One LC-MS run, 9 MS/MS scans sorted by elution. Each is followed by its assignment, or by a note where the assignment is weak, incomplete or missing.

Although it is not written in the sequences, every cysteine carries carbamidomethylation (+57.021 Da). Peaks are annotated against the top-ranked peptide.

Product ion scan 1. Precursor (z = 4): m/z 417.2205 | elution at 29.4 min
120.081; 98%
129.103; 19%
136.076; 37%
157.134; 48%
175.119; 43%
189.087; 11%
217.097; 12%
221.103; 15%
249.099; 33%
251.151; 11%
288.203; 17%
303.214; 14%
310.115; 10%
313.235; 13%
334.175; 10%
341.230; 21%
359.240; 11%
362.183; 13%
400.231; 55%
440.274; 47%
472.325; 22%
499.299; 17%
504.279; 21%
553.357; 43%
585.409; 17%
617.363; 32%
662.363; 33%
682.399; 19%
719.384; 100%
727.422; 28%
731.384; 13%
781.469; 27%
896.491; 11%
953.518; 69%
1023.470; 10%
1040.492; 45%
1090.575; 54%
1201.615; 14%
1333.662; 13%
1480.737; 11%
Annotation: none made
Interpretation: none found
Several fragments fit a peptide of similar m/z: IGYVPQR (2+, m/z 416.74): y1 175.119; b3 334.175; y3 400.231; y4 499.299; y5 662.363; y6 719.384

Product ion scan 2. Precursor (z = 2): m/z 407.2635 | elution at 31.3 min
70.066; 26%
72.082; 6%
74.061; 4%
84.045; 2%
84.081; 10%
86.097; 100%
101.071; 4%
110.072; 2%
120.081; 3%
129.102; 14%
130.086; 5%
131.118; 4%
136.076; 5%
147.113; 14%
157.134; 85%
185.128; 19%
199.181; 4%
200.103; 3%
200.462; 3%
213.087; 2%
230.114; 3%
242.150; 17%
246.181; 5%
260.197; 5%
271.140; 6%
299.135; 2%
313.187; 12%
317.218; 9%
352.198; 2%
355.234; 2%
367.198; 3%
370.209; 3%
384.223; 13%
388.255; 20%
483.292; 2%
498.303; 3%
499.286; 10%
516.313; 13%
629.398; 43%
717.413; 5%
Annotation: imm. V 72.082; imm. Q-NH3 84.045; imm. K-NH3 84.081; imm. L/I 86.097; imm. Q 101.071; y1-H2O 129.102; y1-NH3 130.086; y1 147.113; a2 157.134; b2 185.128; internal QA 200.103; internal LQ 242.150; y2 246.181; internal QAA 271.140; internal LQA 313.187; y3 317.218; internal ILQ 355.234; internal QAAV 370.209; internal LQAA 384.223; y4 388.255; y5-NH3 499.286; y5 516.313; y6 629.398
Interpretation: AILQAAVK (prob. 0.98)
Order not shown by the fragments: A1-I2

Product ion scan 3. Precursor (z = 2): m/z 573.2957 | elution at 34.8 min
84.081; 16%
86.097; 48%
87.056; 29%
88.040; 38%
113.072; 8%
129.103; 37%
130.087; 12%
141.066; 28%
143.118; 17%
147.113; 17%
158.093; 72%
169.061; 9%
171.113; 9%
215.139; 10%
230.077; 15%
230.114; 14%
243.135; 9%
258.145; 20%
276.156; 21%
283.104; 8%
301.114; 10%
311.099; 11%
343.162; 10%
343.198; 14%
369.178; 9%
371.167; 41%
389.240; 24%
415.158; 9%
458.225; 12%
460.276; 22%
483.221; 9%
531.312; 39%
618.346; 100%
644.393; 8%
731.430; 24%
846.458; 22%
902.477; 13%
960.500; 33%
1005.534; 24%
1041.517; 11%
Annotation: imm. K-NH3 84.081; imm. L/I 86.097; a1 87.056; y1-H2O 129.103; y1-NH3 130.087; y1 147.113; internal GNE-H2O 283.104; internal GNE 301.114; internal ITQ 343.198; y3 389.240; b4 415.158; internal NEIT 458.225; y5 618.346; y6 731.430
Interpretation: NGNEITQEIK (prob. 0.60); or NGNEITQIEK (prob. 0.10)
Two adjacent residues could be the other way round.

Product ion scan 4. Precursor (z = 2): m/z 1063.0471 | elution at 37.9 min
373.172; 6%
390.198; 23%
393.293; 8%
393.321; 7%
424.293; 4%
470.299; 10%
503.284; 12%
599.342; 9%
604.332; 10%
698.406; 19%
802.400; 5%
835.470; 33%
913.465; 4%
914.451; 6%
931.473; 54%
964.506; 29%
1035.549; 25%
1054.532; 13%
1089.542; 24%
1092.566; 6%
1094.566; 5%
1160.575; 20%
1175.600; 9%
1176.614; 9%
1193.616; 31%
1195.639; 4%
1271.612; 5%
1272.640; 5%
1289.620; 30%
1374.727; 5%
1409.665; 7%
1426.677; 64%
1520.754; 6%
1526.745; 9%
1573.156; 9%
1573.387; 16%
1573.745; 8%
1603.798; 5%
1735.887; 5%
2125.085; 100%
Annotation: none made
Interpretation: no confident match
Several fragments fit a peptide of similar m/z: KLIDEVHEAGTPTETLNEK (2+, m/z 1062.55): y3 390.198; b4 470.299; y4 503.284; b5 599.342; y5 604.332; b6 698.406; b7 835.470; y8 931.473; b8 964.506; b9 1035.549; y10 1089.542; b10 1092.566; y11 1160.575; b11 1193.616; y12 1289.620; y13 1426.677; b14 1520.754

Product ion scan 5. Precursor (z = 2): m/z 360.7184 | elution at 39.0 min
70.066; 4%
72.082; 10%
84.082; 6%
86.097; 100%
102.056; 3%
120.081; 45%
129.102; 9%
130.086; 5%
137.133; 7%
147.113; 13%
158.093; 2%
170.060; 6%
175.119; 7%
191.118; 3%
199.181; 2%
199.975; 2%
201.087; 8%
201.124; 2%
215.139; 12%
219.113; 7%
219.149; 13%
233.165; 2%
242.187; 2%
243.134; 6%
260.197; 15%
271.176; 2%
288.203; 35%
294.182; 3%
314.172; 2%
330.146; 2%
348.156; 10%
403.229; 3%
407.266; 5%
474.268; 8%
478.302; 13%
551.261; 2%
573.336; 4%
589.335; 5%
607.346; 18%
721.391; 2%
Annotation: none made
Interpretation: no peptide assigned

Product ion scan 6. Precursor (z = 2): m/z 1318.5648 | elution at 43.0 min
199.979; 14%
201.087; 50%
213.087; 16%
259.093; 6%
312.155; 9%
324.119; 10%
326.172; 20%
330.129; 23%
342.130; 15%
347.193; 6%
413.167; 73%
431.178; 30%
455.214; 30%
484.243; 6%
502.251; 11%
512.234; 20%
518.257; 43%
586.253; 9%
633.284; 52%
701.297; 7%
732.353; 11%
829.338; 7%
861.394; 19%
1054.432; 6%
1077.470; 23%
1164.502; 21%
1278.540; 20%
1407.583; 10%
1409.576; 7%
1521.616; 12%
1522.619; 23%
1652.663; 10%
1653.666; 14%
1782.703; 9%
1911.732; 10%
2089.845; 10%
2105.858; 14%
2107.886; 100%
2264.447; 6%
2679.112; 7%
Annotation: none made
Interpretation: unassigned

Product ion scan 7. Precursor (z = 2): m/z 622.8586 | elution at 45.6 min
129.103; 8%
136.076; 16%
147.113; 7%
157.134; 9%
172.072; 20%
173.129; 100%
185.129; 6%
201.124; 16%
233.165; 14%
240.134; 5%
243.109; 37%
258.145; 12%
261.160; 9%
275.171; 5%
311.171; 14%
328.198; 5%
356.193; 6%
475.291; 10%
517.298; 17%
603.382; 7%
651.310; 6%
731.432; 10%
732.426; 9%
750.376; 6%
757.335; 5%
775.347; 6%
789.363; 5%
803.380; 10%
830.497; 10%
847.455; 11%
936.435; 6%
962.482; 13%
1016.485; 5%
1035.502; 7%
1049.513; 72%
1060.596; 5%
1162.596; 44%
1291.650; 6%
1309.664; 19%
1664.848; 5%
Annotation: y1-H2O 129.103; y1 147.113; a2 157.134; b2 185.129; y2 261.160; y4 475.291; y9 1060.596
Interpretation: ALTSHLFTLNK (prob. 0.35)
Looks chimeric with: SIGNAIFLSDDEKTVQK (3+, m/z 622.33): b2 201.124; b3 258.145; y2 275.171; y5 603.382; y6 732.426; y7 847.455; y8 962.482; y9 1049.513; y10 1162.596; y11 1309.664

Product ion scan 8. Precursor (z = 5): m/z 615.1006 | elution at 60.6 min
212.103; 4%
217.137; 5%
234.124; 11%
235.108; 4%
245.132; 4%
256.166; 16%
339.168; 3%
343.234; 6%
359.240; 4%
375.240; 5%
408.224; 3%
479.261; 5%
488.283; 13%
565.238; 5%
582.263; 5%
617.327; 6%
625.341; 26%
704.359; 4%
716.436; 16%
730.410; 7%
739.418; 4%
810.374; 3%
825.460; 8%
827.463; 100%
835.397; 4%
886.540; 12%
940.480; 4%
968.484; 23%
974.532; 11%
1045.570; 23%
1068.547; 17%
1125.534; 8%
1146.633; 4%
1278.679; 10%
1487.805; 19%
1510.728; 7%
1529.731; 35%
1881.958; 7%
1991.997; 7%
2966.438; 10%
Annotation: none made
Interpretation: no peptide assigned

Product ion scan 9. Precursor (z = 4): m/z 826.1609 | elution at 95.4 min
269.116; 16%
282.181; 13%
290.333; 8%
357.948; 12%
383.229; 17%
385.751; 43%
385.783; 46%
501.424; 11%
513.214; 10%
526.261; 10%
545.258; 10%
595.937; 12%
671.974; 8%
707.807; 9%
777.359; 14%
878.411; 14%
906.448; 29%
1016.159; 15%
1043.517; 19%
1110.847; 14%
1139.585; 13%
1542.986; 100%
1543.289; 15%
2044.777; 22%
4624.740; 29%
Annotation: none made
Interpretation: unknown

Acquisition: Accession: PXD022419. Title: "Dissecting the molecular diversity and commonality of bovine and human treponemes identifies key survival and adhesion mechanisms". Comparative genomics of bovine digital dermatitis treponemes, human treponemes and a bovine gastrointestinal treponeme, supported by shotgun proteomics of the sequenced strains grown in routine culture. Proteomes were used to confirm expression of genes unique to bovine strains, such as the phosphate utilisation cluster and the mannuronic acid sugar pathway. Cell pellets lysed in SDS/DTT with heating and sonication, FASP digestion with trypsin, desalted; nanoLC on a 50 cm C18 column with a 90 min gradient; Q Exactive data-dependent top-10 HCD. Experimental condition: organism: Treponema phagedenis; material: cell pellet. The proteins underwent trypsin digestion. Acquired on Q Exactive.